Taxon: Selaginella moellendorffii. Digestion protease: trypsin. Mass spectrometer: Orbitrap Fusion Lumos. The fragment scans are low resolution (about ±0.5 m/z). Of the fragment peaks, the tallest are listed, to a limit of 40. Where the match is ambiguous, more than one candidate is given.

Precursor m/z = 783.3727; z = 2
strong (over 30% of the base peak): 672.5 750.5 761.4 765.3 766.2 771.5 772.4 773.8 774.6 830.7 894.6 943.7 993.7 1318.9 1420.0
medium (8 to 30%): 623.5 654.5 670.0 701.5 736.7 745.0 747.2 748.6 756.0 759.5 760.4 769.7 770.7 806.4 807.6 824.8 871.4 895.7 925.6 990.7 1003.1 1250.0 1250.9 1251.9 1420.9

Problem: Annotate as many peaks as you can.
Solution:
  623.5 y5
  736.7 y6 +I
  807.6 y7 +A
  894.6 y8 +S
  993.7 y9 +V
  672.5 b7
  759.5 b8 +S
  830.7 b9 +A
  943.7 b10 +I
  1318.9 b13 +M[+15.9949]DL
  1420.0 b14 +T
  654.5 b7-H2O
  925.6 b10-H2O
  774.6 prec-H2O++
  895.7 y8 M+1
  1420.9 b14 M+1

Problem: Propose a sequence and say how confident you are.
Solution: ATDGDIVSAIM[+15.9949]DLTQ
Probability correct: 0.99